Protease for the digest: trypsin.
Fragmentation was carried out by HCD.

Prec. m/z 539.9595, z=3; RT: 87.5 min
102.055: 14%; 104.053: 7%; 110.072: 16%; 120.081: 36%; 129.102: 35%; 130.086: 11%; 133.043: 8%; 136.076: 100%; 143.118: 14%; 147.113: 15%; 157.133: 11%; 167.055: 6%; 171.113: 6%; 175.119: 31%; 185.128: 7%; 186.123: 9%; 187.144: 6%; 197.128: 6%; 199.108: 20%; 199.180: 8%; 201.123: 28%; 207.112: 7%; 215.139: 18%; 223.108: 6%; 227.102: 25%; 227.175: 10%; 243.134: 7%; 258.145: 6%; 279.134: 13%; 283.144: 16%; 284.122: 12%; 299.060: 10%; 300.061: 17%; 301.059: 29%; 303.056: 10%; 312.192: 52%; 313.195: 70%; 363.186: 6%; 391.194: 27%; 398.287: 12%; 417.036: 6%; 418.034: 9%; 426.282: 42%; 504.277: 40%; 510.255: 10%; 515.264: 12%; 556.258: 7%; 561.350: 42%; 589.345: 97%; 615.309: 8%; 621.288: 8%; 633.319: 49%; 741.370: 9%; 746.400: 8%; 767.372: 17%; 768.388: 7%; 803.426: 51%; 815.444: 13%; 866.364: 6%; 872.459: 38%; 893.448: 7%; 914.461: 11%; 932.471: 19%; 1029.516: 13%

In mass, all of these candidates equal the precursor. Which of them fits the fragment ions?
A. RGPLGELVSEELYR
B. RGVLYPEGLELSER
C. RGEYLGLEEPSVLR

RGVLYPEGLELSER, labeled B. Matched b and y fragment ions: 1 for A, 14 for B and 1 for C.

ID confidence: confident, 99%
Annotated peaks: 136.076 imm(Y) | 589.345 b5 | 313.195 b3 | 803.426 y7 | 633.319 y5 | 426.282 b4 | 561.350 a5 | 504.277 y4 | 872.459 b8 | 175.119 y1 | 201.123 int LS | 391.194 y3 | 227.102 int PE | 199.108 int PE-CO | 932.471 y8 | 215.139 int LE-CO | 102.055 imm(E) | 143.118 int GL-CO | 1029.516 y9 | 815.444 b7 | 398.287 a4 | 284.122 int PEG | 515.264 y9++ | 914.461 y8-H2O | 746.400 y6 | 615.309 y5-H2O | 243.134 int LE | 171.113 int GL